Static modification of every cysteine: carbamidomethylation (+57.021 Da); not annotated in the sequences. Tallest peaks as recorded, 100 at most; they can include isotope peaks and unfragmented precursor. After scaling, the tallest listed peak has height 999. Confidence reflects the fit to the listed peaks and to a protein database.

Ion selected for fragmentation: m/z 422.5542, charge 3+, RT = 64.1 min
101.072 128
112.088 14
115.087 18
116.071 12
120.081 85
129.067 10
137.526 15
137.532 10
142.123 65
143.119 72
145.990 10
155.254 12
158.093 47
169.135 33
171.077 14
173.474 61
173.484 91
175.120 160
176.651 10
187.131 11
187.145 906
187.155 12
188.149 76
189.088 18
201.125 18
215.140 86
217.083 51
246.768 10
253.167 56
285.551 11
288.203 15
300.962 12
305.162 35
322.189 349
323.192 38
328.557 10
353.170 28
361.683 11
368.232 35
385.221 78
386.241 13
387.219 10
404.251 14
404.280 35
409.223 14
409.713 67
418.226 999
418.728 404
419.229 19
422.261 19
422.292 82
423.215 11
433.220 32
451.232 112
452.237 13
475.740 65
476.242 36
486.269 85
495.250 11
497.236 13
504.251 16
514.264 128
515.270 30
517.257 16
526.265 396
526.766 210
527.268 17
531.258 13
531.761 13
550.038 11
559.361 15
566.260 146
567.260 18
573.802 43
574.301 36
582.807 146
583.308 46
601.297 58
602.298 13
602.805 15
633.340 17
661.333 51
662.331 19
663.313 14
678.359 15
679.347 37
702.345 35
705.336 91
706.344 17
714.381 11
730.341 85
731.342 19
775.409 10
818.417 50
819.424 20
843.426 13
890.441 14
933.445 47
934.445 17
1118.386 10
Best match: TLTDLRDEFR
Assignment confidence: near certain, 99%
Also possible: none
Modified residues: none
Calculated monoisotopic mass: 1264.6412 Da
Error: -0.3 ppm
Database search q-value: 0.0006
Measured neutral mass: 1264.641 Da
Order taken from the database: none
Peak assignments:
| m/z | ion |
|---|---|
| 112.088 | immonium R-NH3 |
| 120.081 | immonium F |
| 158.093 | y1-NH3+ |
| 175.120 | y1+ |
| 187.145 | a2+ |
| 188.149 | a2+ 13C |
| 189.088 | internal TD-CO |
| 215.140 | b2+ |
| 217.083 | internal TD |
| 305.162 | y2-NH3+ |
| 322.189 | y2+ |
| 323.192 | y2+ 13C |
| 353.170 | y5-NH3++ |
| 361.683 | y5++ |
| 385.221 | internal DLR |
| 409.223 | y6-H2O++ |
| 409.713 | y6-NH3++ |
| 418.226 | y6++ |
| 418.728 | y6++ 13C |
| 419.229 | y6++ 13C2 |
| 433.220 | y3-H2O+ |
| 451.232 | y3+ |
| 452.237 | y3+ 13C |
| 475.740 | y7++ |
| 476.242 | y7++ 13C |
| 486.269 | internal TDLR |
| 514.264 | internal LRDE |
| 515.270 | internal LRDE 13C |
| 517.257 | y8-H2O++ |
| 526.265 | y8++ |
| 526.766 | y8++ 13C |
| 527.268 | y8++ 13C2 |
| 566.260 | y4+ |
| 567.260 | y4+ 13C |
| 573.802 | y9-H2O++ |
| 574.301 | y9-H2O++ 13C |
| 582.807 | y9++ |
| 583.308 | y9++ 13C |
| 705.336 | y5-NH3+ |
| 706.344 | y5-NH3+ 13C |
| 818.417 | y6-NH3+ |
| 819.424 | y6-NH3+ 13C |
| 933.445 | y7-NH3+ |
| 934.445 | y7-NH3+ 13C |

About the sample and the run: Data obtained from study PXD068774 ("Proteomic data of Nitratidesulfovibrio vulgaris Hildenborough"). Species: Nitratidesulfovibrio vulgaris str. Hildenborough. Sample details: strain: Hildenborough DSM 644; material: whole cell pellet; treatment: no sulfamethoxazole; dose: 0 µM; medium: hydrogen, acetate, sulfate; time: day 31, late stationary phase; extract: tryptic digest of crude extract. Digestion of the proteins employed trypsin. The peptide ions were fragmented by HCD; the mass spectrometer was Orbitrap Fusion.